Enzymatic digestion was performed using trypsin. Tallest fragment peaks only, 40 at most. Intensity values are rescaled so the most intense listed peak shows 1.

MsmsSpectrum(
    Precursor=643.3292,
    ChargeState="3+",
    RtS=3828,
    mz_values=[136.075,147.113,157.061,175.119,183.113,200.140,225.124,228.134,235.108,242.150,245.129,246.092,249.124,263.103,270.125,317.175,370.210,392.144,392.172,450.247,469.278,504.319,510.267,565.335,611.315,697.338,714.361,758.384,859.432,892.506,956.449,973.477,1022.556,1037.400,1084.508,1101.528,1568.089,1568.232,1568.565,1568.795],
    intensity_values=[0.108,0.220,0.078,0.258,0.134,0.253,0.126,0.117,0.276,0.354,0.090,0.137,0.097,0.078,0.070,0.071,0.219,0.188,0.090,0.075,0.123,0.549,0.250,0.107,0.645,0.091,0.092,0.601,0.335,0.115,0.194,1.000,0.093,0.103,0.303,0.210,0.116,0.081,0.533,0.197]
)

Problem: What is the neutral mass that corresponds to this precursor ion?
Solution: That works out to 1926.966 Da: (m/z − 1.00728) × 3.

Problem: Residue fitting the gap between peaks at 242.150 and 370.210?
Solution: Peak-to-peak difference 128.060; matches glutamine (Q), residue mass 128.059.

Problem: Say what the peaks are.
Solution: [(175.12, "y1"), (200.14, "QV-28 internal"), (225.12, "b2-17"), (228.13, "QV internal"), (235.11, "SF internal"), (242.15, "b2"), (246.09, "MN internal"), (249.12, "TF internal"), (370.21, "b3"), (469.28, "b4"), (510.27, "y4"), (611.32, "y5"), (697.34, "b6-17"), (714.36, "b6"), (758.38, "y6"), (859.43, "y7"), (956.45, "y8-17"), (973.48, "y8"), (1084.51, "y9-17"), (1101.53, "y9")]

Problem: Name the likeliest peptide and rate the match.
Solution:
- LQQVMNIQNTFTSFTR | 99%